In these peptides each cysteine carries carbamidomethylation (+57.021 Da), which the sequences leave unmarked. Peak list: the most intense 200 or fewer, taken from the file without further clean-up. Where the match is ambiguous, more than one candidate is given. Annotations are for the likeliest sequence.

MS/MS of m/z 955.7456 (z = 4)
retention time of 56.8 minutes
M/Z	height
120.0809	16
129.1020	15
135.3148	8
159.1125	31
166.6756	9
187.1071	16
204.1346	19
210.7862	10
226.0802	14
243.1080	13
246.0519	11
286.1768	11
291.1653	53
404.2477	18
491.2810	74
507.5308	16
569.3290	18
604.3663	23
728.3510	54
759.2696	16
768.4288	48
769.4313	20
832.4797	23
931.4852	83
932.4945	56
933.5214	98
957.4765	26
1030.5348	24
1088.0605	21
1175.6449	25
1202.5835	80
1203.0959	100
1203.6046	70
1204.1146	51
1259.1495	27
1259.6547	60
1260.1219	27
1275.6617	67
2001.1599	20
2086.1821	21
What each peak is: y_2+ +GK = 204.1346; y_3+ +S = 291.1653; y_4+ +L = 404.2477; y_5+ +S = 491.2810; y_6+ +L = 604.3663; y_8+ +DL = 832.4797; y_9+ +T = 933.5214; y_11+ +NQ = 1175.6449; b_2+ +SV = 187.1071; b_3+ +V = 286.1768; b_22++ = 1202.5835; b_23++ +I = 1259.1495; y_1-H2O+ = 129.1020; b_6-H2O+ = 569.3290; a_2+ = 159.1125; internal-QN = 243.1080; imm(F) = 120.0809; b_23++ iso1 = 1259.6547
Potential peptides: {"SVVTSIFGVKNTELAVFHDETEIQNQTDLLSLSGK": "highly likely, 90%"}
Theoretical neutral mass: 3818.9578 Da; Mass error: -1.2 ppm; Matched intensity: 45%; Protein: Isoleucine--tRNA ligase, cytoplasmic (IARS1, P41252); Organism: Homo sapiens; Precursor neutral mass: 3818.953 Da; Order not fixed by the main ion series: S1-V2, T4-E22, N25-Q26, D28-L29, G34-K35

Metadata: Sample organism: Homo sapiens. Digestion was done with trypsin. Fragmentation used: HCD.